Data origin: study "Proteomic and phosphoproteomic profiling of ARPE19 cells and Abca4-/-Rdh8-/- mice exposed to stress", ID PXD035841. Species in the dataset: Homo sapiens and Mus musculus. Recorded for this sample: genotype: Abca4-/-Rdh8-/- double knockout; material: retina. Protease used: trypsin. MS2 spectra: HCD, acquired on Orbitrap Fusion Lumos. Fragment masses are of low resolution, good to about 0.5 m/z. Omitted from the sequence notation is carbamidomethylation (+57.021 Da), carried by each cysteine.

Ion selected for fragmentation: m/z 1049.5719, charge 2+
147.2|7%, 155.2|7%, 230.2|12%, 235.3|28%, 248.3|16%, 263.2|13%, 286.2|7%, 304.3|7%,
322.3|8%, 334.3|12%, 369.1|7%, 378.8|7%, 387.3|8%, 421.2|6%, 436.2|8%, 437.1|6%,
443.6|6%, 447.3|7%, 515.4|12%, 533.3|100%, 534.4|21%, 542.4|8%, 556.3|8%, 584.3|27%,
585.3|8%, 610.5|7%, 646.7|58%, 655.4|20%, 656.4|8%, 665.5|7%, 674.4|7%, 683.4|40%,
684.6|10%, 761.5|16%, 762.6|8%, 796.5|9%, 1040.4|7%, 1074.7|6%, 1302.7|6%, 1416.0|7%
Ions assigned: y1 (147.2); y2 (248.3); y4 (436.2); y5 (533.3); y6 (646.7); y7 (761.5); y10 (1074.7); y12 (1302.7); y13 (1416.0); b2 (263.2); b4 (447.3); b5 (584.3); b6 (683.4); b7 (796.5); y2-18 (230.2); y5-18 (515.4); b6-18 (665.5); a2 (235.3); a3 (322.3); a5 (556.3); a6 (655.4); y5 13C (534.4); b5 13C (585.3); b6 13C (684.6); y7 13C (762.6)
Peptide call: VYSPHVLN[Deamidated]LTLVDLPGMTK (prob. 75%); else VYSPHVLNLTLVDLPGMTK with an M+1 precursor (prob. 20%)
Deamidation and a 13C precursor both add about 1 Da.